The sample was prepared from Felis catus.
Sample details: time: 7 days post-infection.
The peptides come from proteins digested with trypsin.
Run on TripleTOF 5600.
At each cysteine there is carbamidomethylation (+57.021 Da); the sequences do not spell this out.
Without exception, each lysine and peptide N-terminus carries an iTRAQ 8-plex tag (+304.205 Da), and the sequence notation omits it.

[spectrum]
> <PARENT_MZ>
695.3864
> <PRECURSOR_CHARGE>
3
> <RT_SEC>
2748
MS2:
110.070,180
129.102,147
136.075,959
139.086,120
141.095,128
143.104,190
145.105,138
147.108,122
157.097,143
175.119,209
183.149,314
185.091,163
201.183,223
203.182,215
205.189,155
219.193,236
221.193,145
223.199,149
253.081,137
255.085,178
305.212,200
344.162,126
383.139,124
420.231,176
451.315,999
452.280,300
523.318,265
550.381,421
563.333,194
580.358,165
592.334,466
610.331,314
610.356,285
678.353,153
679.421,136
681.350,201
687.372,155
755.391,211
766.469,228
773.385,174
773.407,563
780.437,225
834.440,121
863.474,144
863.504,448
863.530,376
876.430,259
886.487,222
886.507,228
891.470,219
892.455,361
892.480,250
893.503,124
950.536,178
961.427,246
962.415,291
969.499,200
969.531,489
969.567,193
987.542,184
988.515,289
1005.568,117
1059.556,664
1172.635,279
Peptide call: FASYLTFSPSEVK
Chance of being right: 99%
Modifications: only the fixed ones | Chemical formula: C84[13C]14H150N20[15N]2O27 | Error: -3.7 ppm | Intensity explained: 40% | Bond coverage: 12 of 12 | From protein: Delta-1-pyrroline-5-carboxylate synthase (ALDH18A1, A0ABI7WVH9) | Organism: Felis catus | Order taken from the database: none
Fragment annotation: imm. Y at 136.075; whole tag at 305.212; y1+ at 451.315; b1+ at 452.280; b2+ at 523.318; y2+ at 550.381; b3-H2O+ at 592.334; b3+ at 610.356; y3+ at 679.421; b4-H2O+ at 755.391; y4+ at 766.469; b4+ at 773.407; y5+ at 863.504; b5+ at 886.507; y6+ at 950.536; b6-H2O+ at 969.531; b6+ at 987.542